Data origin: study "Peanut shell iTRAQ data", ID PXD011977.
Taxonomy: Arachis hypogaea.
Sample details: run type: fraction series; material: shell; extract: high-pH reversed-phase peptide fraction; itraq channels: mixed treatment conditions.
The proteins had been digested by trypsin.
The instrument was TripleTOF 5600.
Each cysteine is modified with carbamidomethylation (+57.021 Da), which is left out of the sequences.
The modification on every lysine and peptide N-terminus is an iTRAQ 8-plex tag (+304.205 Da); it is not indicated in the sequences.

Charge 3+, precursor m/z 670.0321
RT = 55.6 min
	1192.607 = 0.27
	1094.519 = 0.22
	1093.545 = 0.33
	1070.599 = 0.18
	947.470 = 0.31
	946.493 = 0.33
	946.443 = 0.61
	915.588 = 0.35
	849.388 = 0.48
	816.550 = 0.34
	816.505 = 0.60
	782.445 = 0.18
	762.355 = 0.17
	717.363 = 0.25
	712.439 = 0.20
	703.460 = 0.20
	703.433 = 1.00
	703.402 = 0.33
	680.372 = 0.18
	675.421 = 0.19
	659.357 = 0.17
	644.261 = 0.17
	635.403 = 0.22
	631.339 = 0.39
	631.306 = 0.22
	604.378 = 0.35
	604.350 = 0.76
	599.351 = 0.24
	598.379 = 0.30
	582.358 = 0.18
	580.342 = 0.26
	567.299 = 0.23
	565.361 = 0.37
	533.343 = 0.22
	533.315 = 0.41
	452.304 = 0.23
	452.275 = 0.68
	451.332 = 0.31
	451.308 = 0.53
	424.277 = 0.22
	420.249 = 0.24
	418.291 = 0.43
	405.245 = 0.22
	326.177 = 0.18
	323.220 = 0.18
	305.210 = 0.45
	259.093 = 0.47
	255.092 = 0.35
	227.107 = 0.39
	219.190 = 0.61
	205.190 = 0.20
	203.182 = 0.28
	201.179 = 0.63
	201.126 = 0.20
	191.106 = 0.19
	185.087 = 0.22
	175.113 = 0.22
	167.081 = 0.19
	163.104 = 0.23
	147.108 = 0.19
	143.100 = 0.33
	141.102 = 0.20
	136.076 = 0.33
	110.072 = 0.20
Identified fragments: 631.306 -> y5, 762.355 -> y6 +M, 849.388 -> y7 +S, 946.443 -> y8 +P, 1192.607 -> y10 +VF, 418.291 -> b1 +L, 533.315 -> b2 +D, 604.350 -> b3 +A, 703.433 -> b4 +V, 816.505 -> b5 +L, 915.588 -> b6 +V, 305.210 -> intact tag
Peptide call: LDAVLVFPSMPEVMR
Certainty: 0.99
Elemental formula: C84[13C]7H150N21[15N]O24S2; Monoisotopic mass: 2007.0840 Da; Explained intensity: 28%; Bond coverage: 10 of 14; Residues whose order the peaks leave open: P11-R15